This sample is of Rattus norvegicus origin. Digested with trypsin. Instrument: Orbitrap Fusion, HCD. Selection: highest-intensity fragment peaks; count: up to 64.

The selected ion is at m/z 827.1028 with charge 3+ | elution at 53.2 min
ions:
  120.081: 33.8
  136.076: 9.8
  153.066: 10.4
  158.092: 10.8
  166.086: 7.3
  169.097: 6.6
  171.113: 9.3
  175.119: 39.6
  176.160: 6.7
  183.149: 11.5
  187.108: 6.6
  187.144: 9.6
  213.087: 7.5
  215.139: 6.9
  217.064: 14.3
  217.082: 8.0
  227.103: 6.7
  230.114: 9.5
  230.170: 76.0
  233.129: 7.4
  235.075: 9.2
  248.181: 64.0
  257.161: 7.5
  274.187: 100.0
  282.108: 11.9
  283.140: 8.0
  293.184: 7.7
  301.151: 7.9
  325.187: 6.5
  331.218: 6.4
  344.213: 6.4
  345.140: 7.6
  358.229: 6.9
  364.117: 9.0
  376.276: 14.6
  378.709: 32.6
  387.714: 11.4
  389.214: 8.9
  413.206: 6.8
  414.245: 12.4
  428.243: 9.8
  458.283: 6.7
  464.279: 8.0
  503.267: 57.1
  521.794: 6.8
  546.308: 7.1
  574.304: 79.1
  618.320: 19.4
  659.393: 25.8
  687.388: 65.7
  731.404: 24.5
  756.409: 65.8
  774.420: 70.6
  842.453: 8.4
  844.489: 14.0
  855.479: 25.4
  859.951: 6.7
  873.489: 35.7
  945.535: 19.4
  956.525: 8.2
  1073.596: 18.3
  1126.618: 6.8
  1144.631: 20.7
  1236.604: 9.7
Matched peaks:
158.092	y1-NH3
169.097	internal SV-H2O
171.113	internal VA
175.119	y1
187.108	internal SV
187.144	internal TL-CO
215.139	internal TL
217.064	internal M(+15.99)S-H2O
217.082	internal SE
230.114	internal QT
230.170	intact tag
235.075	internal M(+15.99)S
257.161	y2-NH3
274.187	y2
301.151	y5-NH3(2+)
331.218	b1
345.140	internal TQD
364.117	internal M(+15.99)SE
389.214	y3
503.267	b3
546.308	a4
574.304	b4
618.320	y5
659.393	a5
687.388	b5
731.404	y6
756.409	b6-H2O
774.420	b6
844.489	y7
855.479	b7-H2O
873.489	b7
945.535	y8
956.525	b8-CH4SO
1073.596	y9
1126.618	y10-H2O
1144.631	y10
1236.604	b10
Matches:
1) (+229.16)-TGDAISVM(+15.99)SEVAQTLLTQDVR (0.99)
Precursor error: +1.1 ppm
Cleavages seen: 16 of 20
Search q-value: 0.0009
Source protein: 1-acyl-sn-glycerol-3-phosphate acyltransferase (Agpat1, F7EQT9)
Location: 233-253
Precursor neutral mass: 2478.287 Da
Order not shown by the fragments: G2-D3, M8-E10, T17-Q18